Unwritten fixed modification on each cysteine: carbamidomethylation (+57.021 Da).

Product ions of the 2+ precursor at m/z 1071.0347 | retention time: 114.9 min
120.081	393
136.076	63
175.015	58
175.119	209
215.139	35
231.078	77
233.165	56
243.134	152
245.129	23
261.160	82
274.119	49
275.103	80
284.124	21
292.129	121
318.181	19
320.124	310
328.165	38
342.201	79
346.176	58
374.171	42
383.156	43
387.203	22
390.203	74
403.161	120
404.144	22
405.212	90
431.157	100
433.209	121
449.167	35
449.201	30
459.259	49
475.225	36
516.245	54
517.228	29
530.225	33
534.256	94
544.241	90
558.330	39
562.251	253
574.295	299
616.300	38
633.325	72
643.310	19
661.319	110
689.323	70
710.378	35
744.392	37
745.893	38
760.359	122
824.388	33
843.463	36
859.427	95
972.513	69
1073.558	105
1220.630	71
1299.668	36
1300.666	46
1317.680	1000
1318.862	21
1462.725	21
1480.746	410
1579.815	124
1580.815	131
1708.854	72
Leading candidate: N(+0.98)GFLEVYPFTLVADVNADR (confident)
Modified residues: deamidation on N1
Matched intensity: 84%
Protein: Gamma-interferon-inducible protein 16 (IFI16, Q16666)
Observed mass: 2140.055 Da
Residues the ladder does not order: N1-F3, N16-D18
Fragment ions:
m/z 120.081: immonium F
m/z 136.076: immonium Y
m/z 175.119: y1
m/z 215.139: int TL
m/z 233.165: int FL-CO
m/z 243.134: int LE
m/z 245.129: int PF
m/z 261.160: int FL
m/z 292.129: a3
m/z 318.181: int GFL
m/z 320.124: b3
m/z 328.165: int PFT-H2O
m/z 342.201: int LEV
m/z 346.176: int PFT
m/z 390.203: int FLE
m/z 405.212: a4
m/z 433.209: b4
m/z 459.259: int PFTL
m/z 475.225: y4
m/z 534.256: a5
m/z 544.241: b5-H2O
m/z 558.330: int PFTLV
m/z 562.251: b5
m/z 574.295: y5
m/z 633.325: a6
m/z 643.310: b6-H2O
m/z 661.319: b6
m/z 689.323: y6
m/z 760.359: y7
m/z 824.388: b7
m/z 859.427: y8
m/z 972.513: y9
m/z 1073.558: y10
m/z 1220.630: y11
m/z 1299.668: y12-H2O
m/z 1300.666: y12-NH3
m/z 1317.680: y12
m/z 1462.725: y13-H2O
m/z 1480.746: y13
m/z 1579.815: y14
m/z 1580.815: y14 13C
m/z 1708.854: y15

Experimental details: Sample: Homo sapiens. Conditions of this sample: material: T lymphocyte nuclei; extract: TiO2 phosphopeptide enrichment; silac mix: resting vs IL-2 stimulated 5 min. The enzyme used for digestion was trypsin. Frag. method: HCD.